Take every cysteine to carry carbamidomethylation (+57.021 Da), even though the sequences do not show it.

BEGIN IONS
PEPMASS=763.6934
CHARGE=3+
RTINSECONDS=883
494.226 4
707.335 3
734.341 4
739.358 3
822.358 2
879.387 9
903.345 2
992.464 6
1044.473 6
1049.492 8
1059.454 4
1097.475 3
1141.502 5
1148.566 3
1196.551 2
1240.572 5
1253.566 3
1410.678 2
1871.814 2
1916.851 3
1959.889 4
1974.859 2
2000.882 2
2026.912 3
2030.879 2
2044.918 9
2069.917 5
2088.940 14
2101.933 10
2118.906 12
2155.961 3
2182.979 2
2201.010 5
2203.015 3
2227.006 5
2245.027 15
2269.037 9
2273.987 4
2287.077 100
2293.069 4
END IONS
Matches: no peptide assigned
Observed mass: 2288.058 Da

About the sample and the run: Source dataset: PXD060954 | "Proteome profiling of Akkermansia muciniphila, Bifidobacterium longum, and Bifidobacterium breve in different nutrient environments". The biological material was derived from Akkermansia muciniphila ATCC BAA-835. Experimental condition: strain: ATCC BAA-835; treatment: monoculture; medium: BHI base medium; material: cell pellet; time: 24 h. The protein sample was treated with trypsin for digestion. Tandem mass spectra were obtained on timsTOF Pro.